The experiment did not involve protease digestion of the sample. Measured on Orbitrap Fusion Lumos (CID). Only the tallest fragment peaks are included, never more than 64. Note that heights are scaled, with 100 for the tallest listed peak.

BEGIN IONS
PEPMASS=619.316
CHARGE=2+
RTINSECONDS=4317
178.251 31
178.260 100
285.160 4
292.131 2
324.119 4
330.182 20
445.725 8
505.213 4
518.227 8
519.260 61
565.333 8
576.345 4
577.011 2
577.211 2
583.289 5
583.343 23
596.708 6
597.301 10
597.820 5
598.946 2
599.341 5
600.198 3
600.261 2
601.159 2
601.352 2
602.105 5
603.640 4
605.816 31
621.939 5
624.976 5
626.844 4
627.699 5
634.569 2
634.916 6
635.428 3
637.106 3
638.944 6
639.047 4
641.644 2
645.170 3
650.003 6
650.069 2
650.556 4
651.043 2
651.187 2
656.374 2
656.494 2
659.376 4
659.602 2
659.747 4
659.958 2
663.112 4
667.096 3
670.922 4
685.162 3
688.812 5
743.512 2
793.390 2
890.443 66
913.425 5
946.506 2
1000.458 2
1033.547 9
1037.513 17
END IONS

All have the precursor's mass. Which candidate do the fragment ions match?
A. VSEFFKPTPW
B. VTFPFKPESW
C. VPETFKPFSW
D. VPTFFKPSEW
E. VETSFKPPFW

B
Ion matches (b and y): 1 for A, 9 for B, 3 for C, 3 for D and 1 for E.

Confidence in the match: high
Fragment matches: 292.131: y2, 518.227: y4, 793.390: y6, 890.443: y7, 445.725: y7^2+, 1037.513: y8, 519.260: y8^2+, 946.506: b8, 1033.547: b9, 330.182: b3-18